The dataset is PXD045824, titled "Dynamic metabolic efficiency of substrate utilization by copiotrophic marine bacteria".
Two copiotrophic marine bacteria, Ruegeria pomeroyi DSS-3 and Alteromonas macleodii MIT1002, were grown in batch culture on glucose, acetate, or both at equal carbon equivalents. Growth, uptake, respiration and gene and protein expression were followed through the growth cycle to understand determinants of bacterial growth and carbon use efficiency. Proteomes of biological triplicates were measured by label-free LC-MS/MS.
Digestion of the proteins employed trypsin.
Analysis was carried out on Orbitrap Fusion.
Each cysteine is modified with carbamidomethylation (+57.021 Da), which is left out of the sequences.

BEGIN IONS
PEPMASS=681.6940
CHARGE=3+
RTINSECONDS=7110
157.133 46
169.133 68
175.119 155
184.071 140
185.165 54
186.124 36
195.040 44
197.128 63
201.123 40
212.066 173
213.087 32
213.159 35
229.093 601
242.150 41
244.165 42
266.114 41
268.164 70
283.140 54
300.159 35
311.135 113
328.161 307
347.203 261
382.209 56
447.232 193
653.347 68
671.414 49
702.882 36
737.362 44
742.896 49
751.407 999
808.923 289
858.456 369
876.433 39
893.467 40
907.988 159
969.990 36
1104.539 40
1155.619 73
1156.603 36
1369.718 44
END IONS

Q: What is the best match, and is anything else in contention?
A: NNVVDPVAIIDRFGADTAR [confident, 99%]

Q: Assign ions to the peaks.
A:
- 751.407: y14²⁺
- 229.093: b2
- 858.456: y16²⁺
- 328.161: b3
- 808.923: y15²⁺
- 347.203: y3
- 447.232: y8²⁺
- 212.066: b2-NH3
- 907.988: y17²⁺
- 175.119: y1
- 311.135: b3-NH3
- 268.164: internal-PVA
- 653.347: y12²⁺
- 169.133: internal-PV-CO
- 197.128: internal-PV
- 742.896: y14-NH3²⁺
- 737.362: y7
- 1104.539: y10-NH3
- 876.433: y8-NH3
- 702.882: y13²⁺
- 213.087: internal-DP